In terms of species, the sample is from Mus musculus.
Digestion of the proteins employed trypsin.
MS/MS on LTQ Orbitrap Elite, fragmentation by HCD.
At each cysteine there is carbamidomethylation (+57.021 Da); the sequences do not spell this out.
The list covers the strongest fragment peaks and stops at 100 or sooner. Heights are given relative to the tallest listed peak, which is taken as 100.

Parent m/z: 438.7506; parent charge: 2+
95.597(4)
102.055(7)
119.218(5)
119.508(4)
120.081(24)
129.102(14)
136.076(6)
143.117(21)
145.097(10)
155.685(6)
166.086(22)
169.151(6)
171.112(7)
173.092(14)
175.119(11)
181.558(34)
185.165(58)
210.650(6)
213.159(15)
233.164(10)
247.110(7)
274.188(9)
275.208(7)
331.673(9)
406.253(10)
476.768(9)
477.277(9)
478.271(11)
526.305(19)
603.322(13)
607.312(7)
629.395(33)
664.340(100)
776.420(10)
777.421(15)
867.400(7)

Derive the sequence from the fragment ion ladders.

Converting the precursor at m/z 438.7506 (2+) to neutral mass gives 875.487 Da.

The y-ion series, read from the C-terminus, with a start of 19.018 (water plus a proton):
y1 175.119: +156.101 = R
y2 274.188: +99.069 = V
y4 478.271: +204.083 = a gap, perhaps F + G
y5 607.312: +129.041 = E
y6 664.340: +57.028 = G
y7 777.421: +113.081 = L/I
Intact peptide (MH+) less the final y ion: 99.07 = V

We read the b series from the N-terminus, starting from a proton (1.007):
b2 213.159: +212.152 = a gap, perhaps L/I + V
b? 603.322: +390.163 = a gap of unknown composition
Step from the final b ion to the whole peptide (MH+ - H2O): 255.16 = a gap, perhaps R + V

These singly charged ions give only part of the sequence: VLGE{204.083}VR. Read L as L or I.

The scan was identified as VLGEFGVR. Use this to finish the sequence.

204.083 Da is FG, whose residues add up to 204.090.
The whole peptide comes to 875.487 Da, against 875.487 measured.

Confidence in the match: 99%
Assigned peaks: 175.119 [y1], 274.188 [y2], 478.271 [y4], 607.312 [y5], 664.340 [y6], 777.421 [y7], 213.159 [b2], 603.322 [b6], 185.165 [a2], 143.117 [internal LG-CO], 171.112 [internal LG], 102.055 [immonium E], 120.081 [immonium F]